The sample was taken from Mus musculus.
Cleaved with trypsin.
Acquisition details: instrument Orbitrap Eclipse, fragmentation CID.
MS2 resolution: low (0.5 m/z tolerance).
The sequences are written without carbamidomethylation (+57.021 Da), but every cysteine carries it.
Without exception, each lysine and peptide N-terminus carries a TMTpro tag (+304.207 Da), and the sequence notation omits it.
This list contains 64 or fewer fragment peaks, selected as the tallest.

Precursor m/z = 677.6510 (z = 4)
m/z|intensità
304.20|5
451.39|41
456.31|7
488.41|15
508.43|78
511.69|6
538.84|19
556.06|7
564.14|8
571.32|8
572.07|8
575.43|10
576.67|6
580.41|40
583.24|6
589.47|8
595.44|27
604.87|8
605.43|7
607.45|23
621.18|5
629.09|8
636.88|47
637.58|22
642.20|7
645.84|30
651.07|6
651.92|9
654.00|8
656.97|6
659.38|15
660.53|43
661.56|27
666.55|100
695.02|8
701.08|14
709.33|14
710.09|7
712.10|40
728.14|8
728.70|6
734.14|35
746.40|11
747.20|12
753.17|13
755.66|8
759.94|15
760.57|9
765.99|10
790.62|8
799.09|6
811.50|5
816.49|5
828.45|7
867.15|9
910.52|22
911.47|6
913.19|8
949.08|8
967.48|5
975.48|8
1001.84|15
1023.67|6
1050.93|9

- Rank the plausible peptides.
  VPDVLFTTIDLPTDAVVVGK
Reliability: secure, 99%
Also possible: none found

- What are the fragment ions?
  451.39: y1; 508.43: y2; 589.47: y3-H2O or b8++; 595.44: y9++; 607.45: y3; 651.92: y10++; 709.33: y11++; 759.94: b11++; 765.99: y12++; 816.49: y13++; 828.45: b5; 867.15: y14++; 975.48: b6; 1001.84: b16++

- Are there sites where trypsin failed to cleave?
  No, none.

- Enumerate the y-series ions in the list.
  y1, y2, y3, y9, y10, y11, y12, y13 and y14.

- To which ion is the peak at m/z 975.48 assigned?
  m/z 975.48 is assigned as b6, that is, the first 6 residues (VPDVLF), charge 1+.

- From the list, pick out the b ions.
  b5, b6, b11 and b16.